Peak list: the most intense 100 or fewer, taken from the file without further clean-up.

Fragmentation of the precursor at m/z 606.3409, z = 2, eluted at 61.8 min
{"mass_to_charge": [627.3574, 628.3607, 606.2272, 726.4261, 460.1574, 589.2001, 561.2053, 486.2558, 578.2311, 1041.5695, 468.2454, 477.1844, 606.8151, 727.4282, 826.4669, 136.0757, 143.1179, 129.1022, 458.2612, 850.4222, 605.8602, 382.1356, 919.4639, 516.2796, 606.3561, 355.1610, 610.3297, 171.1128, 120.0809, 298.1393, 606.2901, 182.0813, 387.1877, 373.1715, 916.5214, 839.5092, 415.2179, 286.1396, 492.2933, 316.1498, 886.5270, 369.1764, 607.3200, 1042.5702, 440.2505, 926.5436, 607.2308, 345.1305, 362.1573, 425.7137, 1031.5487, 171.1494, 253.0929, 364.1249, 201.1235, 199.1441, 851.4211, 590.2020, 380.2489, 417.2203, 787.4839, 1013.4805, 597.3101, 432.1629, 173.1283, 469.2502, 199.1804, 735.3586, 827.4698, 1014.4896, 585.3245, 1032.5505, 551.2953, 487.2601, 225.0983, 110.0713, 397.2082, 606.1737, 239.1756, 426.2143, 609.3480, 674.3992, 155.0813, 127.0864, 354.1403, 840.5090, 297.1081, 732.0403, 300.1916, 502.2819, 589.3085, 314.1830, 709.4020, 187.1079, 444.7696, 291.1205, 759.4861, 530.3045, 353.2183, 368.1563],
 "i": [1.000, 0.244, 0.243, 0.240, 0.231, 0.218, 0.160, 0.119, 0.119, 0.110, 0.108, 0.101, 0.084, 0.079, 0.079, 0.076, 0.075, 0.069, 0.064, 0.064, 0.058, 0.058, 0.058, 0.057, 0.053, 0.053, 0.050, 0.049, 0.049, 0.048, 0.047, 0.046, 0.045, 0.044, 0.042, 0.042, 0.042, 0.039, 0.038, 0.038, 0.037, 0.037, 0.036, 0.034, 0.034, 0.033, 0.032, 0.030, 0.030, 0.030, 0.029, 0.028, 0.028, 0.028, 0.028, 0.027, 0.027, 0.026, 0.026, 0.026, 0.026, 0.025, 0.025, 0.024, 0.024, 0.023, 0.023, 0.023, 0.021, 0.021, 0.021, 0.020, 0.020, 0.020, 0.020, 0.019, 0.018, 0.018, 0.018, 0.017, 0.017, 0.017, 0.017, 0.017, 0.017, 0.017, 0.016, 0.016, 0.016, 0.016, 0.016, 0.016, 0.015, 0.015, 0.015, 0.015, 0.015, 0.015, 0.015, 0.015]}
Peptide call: AVDSLVPIGRGQ
Match confidence: high
Mods: none
Molecular formula: C52H90N16O17
Calculated monoisotopic mass: 1210.6670 Da
Error: +0.2 ppm
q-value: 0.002
Source protein: ATP synthase F(1) complex subunit alpha, mitochondrial (ATP5F1A, P25705)
Position in protein: 195-206
Taxon: Homo sapiens
Annotated peaks: 143.1179 is a2, 171.1128 is b2, 173.1283 is internal-SL-CO, 201.1235 is internal-SL, 286.1396 is b3, 298.1393 is internal-DSL-H2O, 300.1916 is internal-SLV, 314.1830 is y6²⁺, 316.1498 is internal-DSL, 355.1610 is b4-H2O, 373.1715 is b4, 415.2179 is internal-VDSL, 417.2203 is y4, 458.2612 is a5, 468.2454 is b5-H2O, 469.2502 is b5-H2O+i, 486.2558 is b5, 487.2601 is b5+i, 530.3045 is y5, 585.3245 is b6, 610.3297 is y6-NH3, 627.3574 is y6, 628.3607 is y6+i, 709.4020 is y7-NH3, 726.4261 is y7, 727.4282 is y7+i, 839.5092 is y8, 840.5090 is y8+i, 926.5436 is y9, 1041.5695 is y10, 1042.5702 is y10+i

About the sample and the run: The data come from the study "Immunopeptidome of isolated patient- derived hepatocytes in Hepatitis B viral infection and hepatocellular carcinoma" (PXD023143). Species sampled: Homo sapiens. Protease treatment was omitted before the peptides were measured. The mass spectrometer used was Orbitrap Fusion Lumos, with HCD as the fragmentation method.